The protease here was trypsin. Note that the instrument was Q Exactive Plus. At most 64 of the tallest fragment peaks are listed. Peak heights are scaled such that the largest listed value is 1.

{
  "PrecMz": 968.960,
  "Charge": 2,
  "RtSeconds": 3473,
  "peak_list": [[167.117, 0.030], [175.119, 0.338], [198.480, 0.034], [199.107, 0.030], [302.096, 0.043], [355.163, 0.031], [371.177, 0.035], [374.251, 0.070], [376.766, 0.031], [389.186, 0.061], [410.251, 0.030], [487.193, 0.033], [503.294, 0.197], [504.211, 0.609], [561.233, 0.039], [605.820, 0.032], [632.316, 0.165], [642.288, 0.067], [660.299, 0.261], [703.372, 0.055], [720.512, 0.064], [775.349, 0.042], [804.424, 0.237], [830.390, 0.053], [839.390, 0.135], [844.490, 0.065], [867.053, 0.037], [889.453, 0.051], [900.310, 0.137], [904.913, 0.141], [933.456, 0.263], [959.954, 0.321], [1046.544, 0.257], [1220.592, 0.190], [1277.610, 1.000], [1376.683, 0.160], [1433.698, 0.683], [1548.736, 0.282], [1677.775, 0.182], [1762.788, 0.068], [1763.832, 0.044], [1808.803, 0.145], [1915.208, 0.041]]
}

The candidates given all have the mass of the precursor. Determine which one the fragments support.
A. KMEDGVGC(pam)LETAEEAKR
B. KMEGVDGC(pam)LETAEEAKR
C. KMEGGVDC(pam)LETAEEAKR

Option A.

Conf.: highly likely, 90%
Ion assignments: {"y1": 175.12, "y3": 374.25, "y4": 503.29, "y6": 703.37, "y7": 804.42, "y8": 933.46, "y9": 1046.54, "y10": 1220.59, "y11": 1277.61, "y12": 1376.68, "y13": 1433.70, "y14": 1548.74, "y15": 1677.78, "y15++": 839.39, "y16": 1808.80, "y16++": 904.91, "b3": 389.19, "b4": 504.21, "b5": 561.23, "b6": 660.30, "b16": 1762.79, "y15-H2O++": 830.39, "b3-H2O": 371.18, "b4-NH3": 487.19, "b6-H2O": 642.29, "parent-H2O++": 959.95, "internal EDG": 302.10}